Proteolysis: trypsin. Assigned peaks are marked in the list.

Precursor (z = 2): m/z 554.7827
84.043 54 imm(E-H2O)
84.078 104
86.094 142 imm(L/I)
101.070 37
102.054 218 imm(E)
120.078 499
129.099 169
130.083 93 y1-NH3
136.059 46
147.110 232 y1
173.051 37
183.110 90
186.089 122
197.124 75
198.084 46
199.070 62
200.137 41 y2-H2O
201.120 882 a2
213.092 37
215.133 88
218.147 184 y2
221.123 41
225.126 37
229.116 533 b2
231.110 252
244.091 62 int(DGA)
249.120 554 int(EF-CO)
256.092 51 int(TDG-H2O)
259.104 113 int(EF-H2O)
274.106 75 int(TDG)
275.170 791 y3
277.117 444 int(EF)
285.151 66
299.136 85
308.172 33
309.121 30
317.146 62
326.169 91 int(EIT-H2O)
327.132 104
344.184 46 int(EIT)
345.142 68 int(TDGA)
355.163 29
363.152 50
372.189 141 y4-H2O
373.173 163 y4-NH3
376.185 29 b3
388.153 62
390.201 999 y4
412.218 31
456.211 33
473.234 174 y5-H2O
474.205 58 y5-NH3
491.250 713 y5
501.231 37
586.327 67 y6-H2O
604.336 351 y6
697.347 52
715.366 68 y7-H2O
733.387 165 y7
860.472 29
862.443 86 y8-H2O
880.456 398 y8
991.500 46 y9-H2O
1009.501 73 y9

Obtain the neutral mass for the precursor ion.
Using (m/z − 1.00728) × 2, the mass is 1107.551 Da.

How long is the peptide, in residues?
Peptide length = 10 residues.

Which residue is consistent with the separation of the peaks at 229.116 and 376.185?
Observed 147.069, residue mass 147.068, matched to phenylalanine (F).

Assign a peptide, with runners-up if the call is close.
1) VEFEITDGAK (confidence 0.99)

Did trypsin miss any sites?
No missed sites.

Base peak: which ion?
At m/z 390.201 the ion is y4, which denotes the last 4 residues (DGAK), charge 1+.